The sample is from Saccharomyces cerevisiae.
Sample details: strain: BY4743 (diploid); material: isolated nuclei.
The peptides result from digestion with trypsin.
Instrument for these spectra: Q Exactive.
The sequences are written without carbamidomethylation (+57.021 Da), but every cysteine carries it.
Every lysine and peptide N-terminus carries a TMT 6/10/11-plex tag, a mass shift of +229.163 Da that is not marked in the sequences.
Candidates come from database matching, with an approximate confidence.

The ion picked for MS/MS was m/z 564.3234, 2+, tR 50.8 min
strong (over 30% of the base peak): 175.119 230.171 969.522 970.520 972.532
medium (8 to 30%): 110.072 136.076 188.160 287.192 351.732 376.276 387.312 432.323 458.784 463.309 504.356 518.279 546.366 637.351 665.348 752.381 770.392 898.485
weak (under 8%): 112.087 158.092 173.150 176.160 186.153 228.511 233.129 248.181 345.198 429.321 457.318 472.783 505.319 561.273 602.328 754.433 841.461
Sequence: GSGSFSK (prob. 0.80)
Precursor neutral mass: 1126.632 Da
What each peak is: cleaved tag (230.171); y1 (376.276); y2 (463.309); b4 (518.279); a5 (637.351); b5 (665.348); b1 (287.192); b6 (752.381); y6 (841.461); y5 (754.433)